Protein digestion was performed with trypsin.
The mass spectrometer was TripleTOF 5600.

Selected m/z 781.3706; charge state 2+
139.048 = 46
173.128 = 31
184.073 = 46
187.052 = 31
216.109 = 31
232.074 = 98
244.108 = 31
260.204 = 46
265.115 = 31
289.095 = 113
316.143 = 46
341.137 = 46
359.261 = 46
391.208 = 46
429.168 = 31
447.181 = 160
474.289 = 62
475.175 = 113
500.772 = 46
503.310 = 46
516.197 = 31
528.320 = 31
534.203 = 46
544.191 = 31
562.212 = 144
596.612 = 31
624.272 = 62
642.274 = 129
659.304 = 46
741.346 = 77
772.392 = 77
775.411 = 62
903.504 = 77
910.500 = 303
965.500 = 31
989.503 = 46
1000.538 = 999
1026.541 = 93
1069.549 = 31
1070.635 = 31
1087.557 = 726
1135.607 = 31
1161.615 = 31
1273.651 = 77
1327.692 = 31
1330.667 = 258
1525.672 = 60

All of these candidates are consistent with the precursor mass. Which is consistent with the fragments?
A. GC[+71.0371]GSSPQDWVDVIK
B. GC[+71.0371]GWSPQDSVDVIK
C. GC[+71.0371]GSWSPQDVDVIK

Option B.

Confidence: 99%
Fragment annotation: 232.074 b2, 244.108 GW internal, 289.095 b3, 359.261 y3, 447.181 a4, 474.289 y4, 475.175 b4, 500.772 y9(2+), 544.191 b5-H2O, 562.212 b5, 642.274 PQDSVD internal, 775.411 y7, 1000.538 y9, 1069.549 y10-H2O, 1087.557 y10, 1273.651 y11, 1330.667 y12